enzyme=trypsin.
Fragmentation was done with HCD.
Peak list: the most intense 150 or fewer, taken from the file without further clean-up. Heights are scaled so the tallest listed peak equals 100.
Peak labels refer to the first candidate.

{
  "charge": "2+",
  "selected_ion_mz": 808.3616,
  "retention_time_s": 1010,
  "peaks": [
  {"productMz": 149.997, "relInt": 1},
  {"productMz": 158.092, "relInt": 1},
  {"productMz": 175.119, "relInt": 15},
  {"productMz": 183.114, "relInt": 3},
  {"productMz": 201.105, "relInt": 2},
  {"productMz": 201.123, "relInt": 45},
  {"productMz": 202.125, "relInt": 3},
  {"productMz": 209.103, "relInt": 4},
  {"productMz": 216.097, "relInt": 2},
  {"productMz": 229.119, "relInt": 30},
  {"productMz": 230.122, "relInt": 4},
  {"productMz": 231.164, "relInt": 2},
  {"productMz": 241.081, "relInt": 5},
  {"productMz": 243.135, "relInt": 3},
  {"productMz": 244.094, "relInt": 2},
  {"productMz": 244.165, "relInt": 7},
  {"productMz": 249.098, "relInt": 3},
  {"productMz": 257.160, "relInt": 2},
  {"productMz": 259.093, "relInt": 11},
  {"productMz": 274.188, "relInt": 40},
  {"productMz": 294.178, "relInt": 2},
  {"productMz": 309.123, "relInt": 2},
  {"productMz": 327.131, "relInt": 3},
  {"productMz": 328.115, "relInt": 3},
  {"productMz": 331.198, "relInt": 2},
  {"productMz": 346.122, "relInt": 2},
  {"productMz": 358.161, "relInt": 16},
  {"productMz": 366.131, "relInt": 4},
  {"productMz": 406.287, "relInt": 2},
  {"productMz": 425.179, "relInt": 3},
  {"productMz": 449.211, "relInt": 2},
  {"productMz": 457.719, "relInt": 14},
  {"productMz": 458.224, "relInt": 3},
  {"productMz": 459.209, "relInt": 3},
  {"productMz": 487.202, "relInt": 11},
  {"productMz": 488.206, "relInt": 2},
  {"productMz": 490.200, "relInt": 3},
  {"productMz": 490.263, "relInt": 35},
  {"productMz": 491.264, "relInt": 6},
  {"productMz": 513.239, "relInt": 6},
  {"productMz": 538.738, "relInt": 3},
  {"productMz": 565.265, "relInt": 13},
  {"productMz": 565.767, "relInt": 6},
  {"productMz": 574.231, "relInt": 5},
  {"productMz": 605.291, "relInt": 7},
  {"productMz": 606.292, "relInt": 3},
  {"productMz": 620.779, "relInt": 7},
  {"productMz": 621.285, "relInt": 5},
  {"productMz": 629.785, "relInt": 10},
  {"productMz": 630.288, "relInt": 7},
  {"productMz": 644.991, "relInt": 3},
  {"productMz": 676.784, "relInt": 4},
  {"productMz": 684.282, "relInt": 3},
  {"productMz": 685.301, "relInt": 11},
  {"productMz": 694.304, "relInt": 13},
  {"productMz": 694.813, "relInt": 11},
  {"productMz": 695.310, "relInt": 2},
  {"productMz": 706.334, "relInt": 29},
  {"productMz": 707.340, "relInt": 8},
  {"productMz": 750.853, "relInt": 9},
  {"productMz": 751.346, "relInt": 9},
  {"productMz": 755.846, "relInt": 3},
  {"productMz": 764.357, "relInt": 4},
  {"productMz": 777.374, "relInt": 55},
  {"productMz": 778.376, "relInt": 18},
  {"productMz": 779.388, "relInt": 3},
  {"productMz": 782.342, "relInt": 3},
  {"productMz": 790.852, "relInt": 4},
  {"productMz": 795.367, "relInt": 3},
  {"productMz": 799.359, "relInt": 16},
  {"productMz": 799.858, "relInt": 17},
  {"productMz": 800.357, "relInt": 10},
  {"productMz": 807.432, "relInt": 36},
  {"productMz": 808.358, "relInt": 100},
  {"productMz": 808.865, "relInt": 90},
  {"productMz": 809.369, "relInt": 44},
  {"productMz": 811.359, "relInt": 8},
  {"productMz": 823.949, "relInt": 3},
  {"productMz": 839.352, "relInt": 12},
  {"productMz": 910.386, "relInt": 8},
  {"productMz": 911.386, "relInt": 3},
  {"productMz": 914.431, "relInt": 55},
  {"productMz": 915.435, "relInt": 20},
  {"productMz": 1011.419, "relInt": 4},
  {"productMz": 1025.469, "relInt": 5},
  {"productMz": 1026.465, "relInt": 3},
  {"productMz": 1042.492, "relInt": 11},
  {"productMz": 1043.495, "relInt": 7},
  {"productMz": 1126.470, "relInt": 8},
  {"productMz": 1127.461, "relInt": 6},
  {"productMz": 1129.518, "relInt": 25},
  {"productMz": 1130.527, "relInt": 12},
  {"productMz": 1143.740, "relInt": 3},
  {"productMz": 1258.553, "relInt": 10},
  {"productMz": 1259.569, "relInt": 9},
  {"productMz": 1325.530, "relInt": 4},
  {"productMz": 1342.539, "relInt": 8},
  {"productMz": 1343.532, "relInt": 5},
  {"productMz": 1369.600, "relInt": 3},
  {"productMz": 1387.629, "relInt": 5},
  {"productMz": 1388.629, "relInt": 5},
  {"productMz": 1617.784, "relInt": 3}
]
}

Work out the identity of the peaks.
175.12	y1
274.19	y2
490.26	y4
605.29	y5
706.33	y6
777.37	y7
914.43	y8
457.72	y8^2+
1042.49	y9
1129.52	y10
565.27	y10^2+
1258.55	y11
629.79	y11^2+
694.30	y12^2+
750.85	y13^2+
229.12	b2
358.16	b3
487.20	b4
574.23	b5
839.35	b7
910.39	b8
1126.47	b10
1342.54	b12
158.09	y1-NH3
257.16	y2-NH3
449.21	y8-NH3^2+
1025.47	y9-NH3
513.24	y9-NH3^2+
620.78	y11-H2O^2+
1369.60	y12-H2O
685.30	y12-H2O^2+
684.28	b6-H2O
201.12	a2
459.21	a4
811.36	a7
799.36	precursor-H2O^2+
808.36	precursor^2+
209.10	int HA
216.10	int SQ
241.08	int EE-H2O
243.14	int LE
259.09	int EE
328.12	int EES-H2O
346.12	int EES
425.18	int HATD
202.13	a2 M+1
230.12	b2 M+1
458.22	y8^2+ M+1
488.21	b4 M+1
491.26	y4 M+1
565.77	y10^2+ M+1
606.29	y5 M+1
621.29	y11-H2O^2+ M+1
630.29	y11^2+ M+1
707.34	y6 M+1
778.38	y7 M+1
799.86	precursor-H2O^2+ M+1
800.36	precursor-H2O^2+ M+2
808.87	precursor^2+ M+1
809.37	precursor^2+ M+2
911.39	b8 M+1
915.44	y8 M+1
1026.47	y9-NH3 M+1
1043.50	y9 M+1
1130.53	y10 M+1
1343.53	b12 M+1

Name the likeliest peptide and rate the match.
DLEESQHATDSEVR [firm]

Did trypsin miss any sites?
The peptide contains none.

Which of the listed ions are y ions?
y1, y2, y4, y5, y6, y7, y8, y9, y10, y11, y12 and y13.